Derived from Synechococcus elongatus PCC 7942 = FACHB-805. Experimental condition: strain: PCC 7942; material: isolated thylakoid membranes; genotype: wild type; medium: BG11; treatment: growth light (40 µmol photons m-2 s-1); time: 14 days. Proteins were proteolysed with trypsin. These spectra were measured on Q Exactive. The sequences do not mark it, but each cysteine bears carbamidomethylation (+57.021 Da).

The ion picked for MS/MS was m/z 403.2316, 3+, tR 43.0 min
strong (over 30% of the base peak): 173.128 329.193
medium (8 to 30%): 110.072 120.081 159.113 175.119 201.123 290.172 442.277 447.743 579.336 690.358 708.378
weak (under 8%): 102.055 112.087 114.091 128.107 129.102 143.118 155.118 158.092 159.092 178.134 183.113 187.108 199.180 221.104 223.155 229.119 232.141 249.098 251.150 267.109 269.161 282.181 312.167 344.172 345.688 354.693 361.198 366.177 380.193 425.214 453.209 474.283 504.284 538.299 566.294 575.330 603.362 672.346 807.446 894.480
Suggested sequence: SLLSVEHLPGR (near certain)
Modified residues: none
Molecular formula: C53H90N16O16
Monoisotopic mass: 1206.6721 Da
Error: +0.7 ppm
Intensity explained: 83%
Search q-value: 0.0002
Neutral mass: 1206.673 Da
Peak labels:
173.128 a2
329.193 y3
201.123 b2
110.072 immonium H
442.277 y4
579.336 y5
175.119 y1
159.113 internal SV-CO
708.378 y6
290.172 y5 2+
447.743 y8 2+
312.167 y3-NH3
249.098 internal EH-H2O
267.109 internal EH
251.150 internal HL
187.108 internal SV
894.480 y8
354.693 y6 2+
807.446 y7
380.193 internal EHL
229.119 internal VE
453.209 internal SVEH
223.155 internal HL-CO
345.688 y6-H2O 2+
183.113 b2-H2O
504.284 y9 2+
366.177 internal VEH
102.055 immonium E
158.092 y1-NH3
112.087 immonium R-NH3
232.141 y2